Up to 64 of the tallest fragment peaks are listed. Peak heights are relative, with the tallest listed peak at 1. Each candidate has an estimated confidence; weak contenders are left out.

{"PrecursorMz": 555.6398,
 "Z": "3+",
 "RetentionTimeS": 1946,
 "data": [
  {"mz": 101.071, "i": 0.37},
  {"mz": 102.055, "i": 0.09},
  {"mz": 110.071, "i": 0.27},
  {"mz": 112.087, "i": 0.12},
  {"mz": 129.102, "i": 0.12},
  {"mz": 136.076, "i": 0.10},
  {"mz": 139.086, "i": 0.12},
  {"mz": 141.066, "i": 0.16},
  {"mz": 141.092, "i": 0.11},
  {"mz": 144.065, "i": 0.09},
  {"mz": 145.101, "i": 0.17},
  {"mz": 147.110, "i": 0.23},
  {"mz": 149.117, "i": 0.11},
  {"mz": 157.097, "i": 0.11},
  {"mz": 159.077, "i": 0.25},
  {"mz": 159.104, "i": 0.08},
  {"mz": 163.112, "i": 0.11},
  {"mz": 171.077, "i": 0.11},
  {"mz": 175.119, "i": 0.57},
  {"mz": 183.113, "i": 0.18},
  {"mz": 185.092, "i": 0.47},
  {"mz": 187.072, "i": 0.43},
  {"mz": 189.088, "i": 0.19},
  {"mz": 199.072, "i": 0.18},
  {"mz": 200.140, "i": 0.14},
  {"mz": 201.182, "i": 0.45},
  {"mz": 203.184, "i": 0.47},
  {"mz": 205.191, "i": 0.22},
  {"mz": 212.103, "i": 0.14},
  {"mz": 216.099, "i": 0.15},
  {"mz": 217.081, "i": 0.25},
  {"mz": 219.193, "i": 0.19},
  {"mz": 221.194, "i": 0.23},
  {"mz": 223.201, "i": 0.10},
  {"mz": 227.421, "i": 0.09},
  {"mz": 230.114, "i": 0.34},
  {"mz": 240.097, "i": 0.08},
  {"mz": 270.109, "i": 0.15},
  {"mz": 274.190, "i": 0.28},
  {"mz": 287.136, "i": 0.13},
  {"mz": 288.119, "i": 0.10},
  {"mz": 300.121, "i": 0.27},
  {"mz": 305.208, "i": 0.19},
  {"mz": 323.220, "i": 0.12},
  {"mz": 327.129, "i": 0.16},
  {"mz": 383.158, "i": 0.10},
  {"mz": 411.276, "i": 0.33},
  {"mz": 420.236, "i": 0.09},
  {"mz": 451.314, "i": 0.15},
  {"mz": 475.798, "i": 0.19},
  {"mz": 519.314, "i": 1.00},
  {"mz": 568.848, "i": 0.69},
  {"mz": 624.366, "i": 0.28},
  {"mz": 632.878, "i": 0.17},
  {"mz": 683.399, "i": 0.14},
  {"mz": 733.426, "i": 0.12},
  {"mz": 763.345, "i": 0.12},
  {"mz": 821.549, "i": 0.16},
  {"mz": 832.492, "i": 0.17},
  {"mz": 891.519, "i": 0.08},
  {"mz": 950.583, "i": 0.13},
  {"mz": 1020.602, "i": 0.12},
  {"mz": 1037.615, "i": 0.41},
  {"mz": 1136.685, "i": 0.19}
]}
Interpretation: [+42.0106]-AADTQVSETLK[+304.2054]R
Estimated probability: 99%
Alternative assignments: none found
Modifications: acetylation on the N-terminus and an iTRAQ 8-plex tag on K11; Chemical formula: C63[13C]7H121N20[15N]O25; Monoisotopic mass: 1663.9048 Da; Intensity explained: 45%; Cleavages seen: 8 of 11; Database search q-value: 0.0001; Organism: Capra hircus
Fragment annotation: y6^2 519.314, y7^2 568.848, y1 175.119, b2 185.092, y6 1037.615, imm(Q) 101.071, y4^2 411.276, y8-NH3^2 624.366, b3 300.121, y5^2 475.798, y7 1136.685, y8^2 632.878, y4 821.549, int. ADT-H2O 270.109, y9^2 683.399, y5 950.583, y6-NH3 1020.602, imm(R-NH3) 112.087, a2 157.097, int. ADT 288.119, b4-H2O 383.158, imm(E) 102.055

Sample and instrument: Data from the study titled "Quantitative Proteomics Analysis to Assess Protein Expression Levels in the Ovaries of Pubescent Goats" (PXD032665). Taxonomy: Capra hircus. The sample: strain: Anhui white goat; material: ovary; itraq mix: prepubertal and pubertal ovaries. Protein digestion was performed with trypsin. Spectrometer: Q Exactive HF.